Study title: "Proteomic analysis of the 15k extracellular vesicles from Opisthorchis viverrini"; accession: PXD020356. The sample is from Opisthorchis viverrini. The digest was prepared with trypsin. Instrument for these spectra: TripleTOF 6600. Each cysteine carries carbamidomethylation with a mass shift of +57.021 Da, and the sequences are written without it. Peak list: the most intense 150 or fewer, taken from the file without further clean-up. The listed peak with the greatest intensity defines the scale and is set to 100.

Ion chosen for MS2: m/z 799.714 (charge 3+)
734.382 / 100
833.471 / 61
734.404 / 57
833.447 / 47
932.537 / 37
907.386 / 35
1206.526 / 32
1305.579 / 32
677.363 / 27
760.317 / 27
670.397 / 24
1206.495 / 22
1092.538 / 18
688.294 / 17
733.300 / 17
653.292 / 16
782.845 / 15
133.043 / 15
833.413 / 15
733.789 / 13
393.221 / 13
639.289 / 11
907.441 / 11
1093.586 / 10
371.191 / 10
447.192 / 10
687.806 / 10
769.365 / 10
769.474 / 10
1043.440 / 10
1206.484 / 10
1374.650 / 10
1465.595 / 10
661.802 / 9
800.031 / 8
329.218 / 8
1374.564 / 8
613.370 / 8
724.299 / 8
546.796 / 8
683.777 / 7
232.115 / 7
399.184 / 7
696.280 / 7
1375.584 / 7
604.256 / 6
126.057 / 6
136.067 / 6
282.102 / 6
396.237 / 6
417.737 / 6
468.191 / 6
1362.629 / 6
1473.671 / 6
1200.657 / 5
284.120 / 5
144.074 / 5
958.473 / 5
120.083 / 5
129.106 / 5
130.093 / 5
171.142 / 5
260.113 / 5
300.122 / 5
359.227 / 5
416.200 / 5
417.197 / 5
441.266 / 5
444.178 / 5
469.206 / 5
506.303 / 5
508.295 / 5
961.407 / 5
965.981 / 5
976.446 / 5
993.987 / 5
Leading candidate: YDSTHGVFPSDVCVVGGNLM(+15.99)VK, 0.99
Modifications: oxidation on M20 | Calculated monoisotopic mass: 2396.1141 Da | Backbone bonds with an ion: 11 of 21 | Species: Opisthorchis viverrini | Measured neutral mass: 2396.120 Da | Order not fixed by the main ion series: Y1-T4, H5-V7, P9-D11, G17-N18, M20-K22
Marked peaks: 120.083 F immonium, 133.043 C(cam) immonium, 329.218 y3-CH4SO+, 393.221 y3+, 399.184 int PSDV, 506.303 y4+, 653.292 b12++, 677.363 y6+, 724.299 b13-H2O++, 733.300 b13++, 734.382 y7+, 760.317 b7+, 782.845 b14++, 833.447 y8+, 907.386 b8+, 932.537 y9+, 965.981 y18++, 1092.538 y10+, 1206.495 b11+, 1305.579 b12+, 1465.595 b13+